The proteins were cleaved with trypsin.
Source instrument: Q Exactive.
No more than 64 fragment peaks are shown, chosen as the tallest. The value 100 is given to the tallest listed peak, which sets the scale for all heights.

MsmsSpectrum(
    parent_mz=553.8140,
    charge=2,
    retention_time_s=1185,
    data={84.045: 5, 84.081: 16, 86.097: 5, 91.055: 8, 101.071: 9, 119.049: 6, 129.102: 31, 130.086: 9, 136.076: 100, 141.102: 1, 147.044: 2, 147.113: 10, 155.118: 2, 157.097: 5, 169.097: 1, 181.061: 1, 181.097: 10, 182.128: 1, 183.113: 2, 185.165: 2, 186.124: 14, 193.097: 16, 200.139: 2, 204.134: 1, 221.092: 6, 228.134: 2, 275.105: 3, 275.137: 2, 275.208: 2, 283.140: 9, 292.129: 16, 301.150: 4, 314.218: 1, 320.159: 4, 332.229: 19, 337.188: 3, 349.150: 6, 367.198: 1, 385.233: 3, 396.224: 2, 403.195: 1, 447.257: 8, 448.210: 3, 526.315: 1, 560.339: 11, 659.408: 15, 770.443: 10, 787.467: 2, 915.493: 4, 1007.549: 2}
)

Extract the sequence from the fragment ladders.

Neutral mass 1105.613 Da (precursor m/z 553.8140, 2+).

Start at 19.018 (water plus a proton) and follow the y series from the C-terminus:
y1 147.113: +128.095 = K
y2 275.208: +128.095 = K
y3 332.229: +57.021 = G
y4 447.257: +115.028 = D
y5 560.339: +113.082 = L/I
y6 659.408: +99.069 = V
y7 787.467: +128.059 = Q
y9 1007.549: +220.082 = a gap that may be G + Y (this step gives no order)
Difference between MH+ and the last y ion: 99.07 = V

b series from the N-terminal end, starting value H+ (1.007):
b 157.097: +156.090 = a gap that may be R, or G + V (this step gives no order)
b 320.159: +163.062 = Y

The complement of y 1007.549 lies 57.02 from b 157.097: G

The spectrum matches VGYQVIDGKK, whose calculated mass is 1105.613 Da. The mass differences alone cannot distinguish L from I.

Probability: 0.99
Identified fragments: imm. Q-NH3 at 84.045, imm. K-NH3 at 84.081, imm. L/I at 86.097, imm. Q at 101.071, a2 at 129.102, y1-NH3 at 130.086, imm. Y at 136.076, y1 at 147.113, b2 at 157.097, internal-GK at 186.124, internal-GY-CO at 193.097, internal-QV-CO at 200.139, internal-GY at 221.092, internal-QV at 228.134, y2 at 275.208, internal-YQ at 292.129, internal-DGK at 301.150, y3-H2O at 314.218, b3 at 320.159, y3 at 332.229, internal-GYQ at 349.150, y7-H2O²⁺ at 385.233, y4 at 447.257, y5 at 560.339, y6 at 659.408, y7-NH3 at 770.443, y7 at 787.467, y9 at 1007.549